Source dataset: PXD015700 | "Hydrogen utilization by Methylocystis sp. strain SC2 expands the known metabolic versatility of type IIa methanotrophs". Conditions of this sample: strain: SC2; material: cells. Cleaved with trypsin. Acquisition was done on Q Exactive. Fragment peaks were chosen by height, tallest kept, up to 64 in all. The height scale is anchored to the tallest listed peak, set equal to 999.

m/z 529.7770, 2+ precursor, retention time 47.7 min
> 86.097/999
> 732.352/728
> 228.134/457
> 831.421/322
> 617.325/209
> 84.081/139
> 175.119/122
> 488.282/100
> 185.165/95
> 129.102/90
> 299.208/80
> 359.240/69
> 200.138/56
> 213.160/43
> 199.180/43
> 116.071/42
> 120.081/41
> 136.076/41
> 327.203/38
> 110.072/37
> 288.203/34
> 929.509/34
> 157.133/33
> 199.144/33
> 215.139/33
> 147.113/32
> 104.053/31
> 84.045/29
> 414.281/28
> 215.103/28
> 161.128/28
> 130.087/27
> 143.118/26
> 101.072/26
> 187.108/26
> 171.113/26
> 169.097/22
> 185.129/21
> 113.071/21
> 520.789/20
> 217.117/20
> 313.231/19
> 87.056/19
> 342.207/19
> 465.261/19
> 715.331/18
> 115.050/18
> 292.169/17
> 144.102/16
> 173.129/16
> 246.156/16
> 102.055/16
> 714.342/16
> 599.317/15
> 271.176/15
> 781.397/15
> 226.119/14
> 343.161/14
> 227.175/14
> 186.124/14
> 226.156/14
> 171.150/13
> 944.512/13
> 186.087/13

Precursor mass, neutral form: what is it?
Using (m/z − 1.00728) × 2, the mass is 1057.539 Da.

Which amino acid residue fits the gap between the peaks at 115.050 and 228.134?
The peaks are 113.084 apart, matching leucine or isoleucine (L/I) with residue mass 113.084.

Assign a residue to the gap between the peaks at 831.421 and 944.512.
Observed difference: 113.091. Matching residue: leucine or isoleucine (L/I). Residue mass: 113.084.

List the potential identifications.
1. GGLVDEEALR	very high

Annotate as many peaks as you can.
- 84.045: imm(E-H2O)
- 86.097: imm(L/I)
- 87.056: a2+
- 102.055: imm(E)
- 115.050: b2+
- 143.118: int GL-CO
- 157.133: int AL-CO
- 171.113: int GL
- 175.119: y1+
- 185.129: int AL
- 185.165: int LV-CO
- 187.108: int VD-CO
- 200.138: a3+
- 213.160: int LV
- 215.103: int VD
- 228.134: b3+
- 271.176: y2-NH3+
- 288.203: y2+
- 299.208: a4+
- 327.203: b4+
- 359.240: y3+
- 488.282: y4+
- 599.317: y5-H2O+
- 617.325: y5+
- 714.342: y6-H2O+
- 715.331: y6-NH3+
- 732.352: y6+
- 831.421: y7+
- 944.512: y8+

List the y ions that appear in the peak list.
y1, y2, y3, y4, y5, y6, y7 and y8.

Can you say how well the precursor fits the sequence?
Expected m/z 529.7775; deviation -0.9 ppm.

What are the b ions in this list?
b2, b3 and b4.